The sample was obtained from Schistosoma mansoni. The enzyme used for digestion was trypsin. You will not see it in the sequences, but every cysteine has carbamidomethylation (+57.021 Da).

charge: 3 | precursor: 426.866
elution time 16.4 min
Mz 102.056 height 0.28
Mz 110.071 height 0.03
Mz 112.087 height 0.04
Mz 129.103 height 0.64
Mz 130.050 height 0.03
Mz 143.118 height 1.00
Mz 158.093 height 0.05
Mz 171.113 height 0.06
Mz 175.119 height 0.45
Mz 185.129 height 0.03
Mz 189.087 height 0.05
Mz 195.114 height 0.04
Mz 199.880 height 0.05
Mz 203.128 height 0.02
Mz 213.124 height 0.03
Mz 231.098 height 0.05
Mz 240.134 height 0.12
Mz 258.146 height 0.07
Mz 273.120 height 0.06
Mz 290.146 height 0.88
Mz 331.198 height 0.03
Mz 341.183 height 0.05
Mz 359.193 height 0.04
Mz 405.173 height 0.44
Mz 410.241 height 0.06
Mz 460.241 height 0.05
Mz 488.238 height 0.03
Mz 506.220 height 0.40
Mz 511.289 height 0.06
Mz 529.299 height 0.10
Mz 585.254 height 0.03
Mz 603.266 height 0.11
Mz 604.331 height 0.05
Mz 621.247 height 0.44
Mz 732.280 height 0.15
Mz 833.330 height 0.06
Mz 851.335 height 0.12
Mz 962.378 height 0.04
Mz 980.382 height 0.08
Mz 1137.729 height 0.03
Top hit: GIKETEDTDDR
Est. probability: 0.99
Mods: none
Formula: C50H83N15O24
Theoretical neutral mass: 1277.5735 Da
Cleavages seen: 9 of 10
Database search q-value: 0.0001
Neutral mass: 1277.576 Da
Stretches of unproven order: G1-I2
Peak annotations:
imm(E) 102.06
imm(R-NH3) 112.09
a2 143.12
y1-NH3 158.09
b2 171.11
y1 175.12
int. ET 231.10
int. KE-H2O 240.13
int. KE 258.15
y2-NH3 273.12
y2 290.15
int. KET-H2O 341.18
int. KET 359.19
y3 405.17
b4-H2O 410.24
int. KETE 488.24
y4 506.22
b5-H2O 511.29
b5 529.30
y5 621.25
y6-H2O 732.28
y7-H2O 833.33
y7 851.34
y8-H2O 962.38
y8 980.38